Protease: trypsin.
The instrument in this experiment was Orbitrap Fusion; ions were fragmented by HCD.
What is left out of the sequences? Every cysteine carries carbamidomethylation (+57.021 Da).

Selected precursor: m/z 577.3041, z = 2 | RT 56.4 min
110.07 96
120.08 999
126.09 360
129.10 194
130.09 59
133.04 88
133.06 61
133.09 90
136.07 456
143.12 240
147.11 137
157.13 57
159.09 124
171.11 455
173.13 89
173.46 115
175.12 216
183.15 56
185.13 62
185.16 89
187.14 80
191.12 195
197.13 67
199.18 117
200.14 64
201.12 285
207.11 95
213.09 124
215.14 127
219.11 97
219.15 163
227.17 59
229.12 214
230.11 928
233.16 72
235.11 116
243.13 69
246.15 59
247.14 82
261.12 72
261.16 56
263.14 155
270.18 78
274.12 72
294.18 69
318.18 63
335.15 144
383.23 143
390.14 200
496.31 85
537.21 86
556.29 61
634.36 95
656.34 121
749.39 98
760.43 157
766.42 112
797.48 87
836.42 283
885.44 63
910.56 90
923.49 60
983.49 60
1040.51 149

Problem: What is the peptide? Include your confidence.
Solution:
1. LGFSDFQIAR: very strong

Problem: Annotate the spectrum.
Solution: 120.08 (imm F), 143.12 (a2), 171.11 (b2), 175.12 (y1), 246.15 (y2), 318.18 (b3), 634.36 (y5), 749.39 (y6), 836.42 (y7), 983.49 (y8), 1040.51 (y9)

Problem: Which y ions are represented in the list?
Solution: y1, y2, y5, y6, y7, y8 and y9.

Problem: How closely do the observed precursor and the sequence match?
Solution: Since the calculated m/z is 577.3037, the error works out to +0.8 ppm.

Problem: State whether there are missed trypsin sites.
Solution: None present.

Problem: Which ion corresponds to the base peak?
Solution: m/z 120.08 represents imm F, namely the immonium ion of phenylalanine.